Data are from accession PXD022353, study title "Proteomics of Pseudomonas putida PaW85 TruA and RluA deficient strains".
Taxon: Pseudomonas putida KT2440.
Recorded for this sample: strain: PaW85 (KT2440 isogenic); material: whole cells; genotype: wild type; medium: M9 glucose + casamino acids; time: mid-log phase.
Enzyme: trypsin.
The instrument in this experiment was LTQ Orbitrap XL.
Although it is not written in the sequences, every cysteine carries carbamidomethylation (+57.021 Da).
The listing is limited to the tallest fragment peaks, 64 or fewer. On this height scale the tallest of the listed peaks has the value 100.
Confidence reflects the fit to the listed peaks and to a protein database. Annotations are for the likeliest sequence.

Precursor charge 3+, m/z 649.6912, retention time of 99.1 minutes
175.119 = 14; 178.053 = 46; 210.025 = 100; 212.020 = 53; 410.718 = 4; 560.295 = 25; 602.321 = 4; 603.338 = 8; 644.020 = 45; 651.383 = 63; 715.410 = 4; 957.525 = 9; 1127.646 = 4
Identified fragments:
- y1 +R, 175.119
- y5, 602.321
- y6 +I, 715.410
- y8 +EI, 957.525
- y10 +GI, 1127.646
- b7 2+, 410.718
- b10 2+ +GIE, 560.295
- p-NH3 3+, 644.020
Best match: RRNNAAHGIEIIGEQLR
Confidence: 0.90
Molecular formula: C81H139N31O25
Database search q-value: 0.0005
Protein match: Ketol-acid reductoisomerase (NADP(+)) (ilvC, Q88DZ0)
Protein positions: 305-321
Precursor neutral mass: 1946.052 Da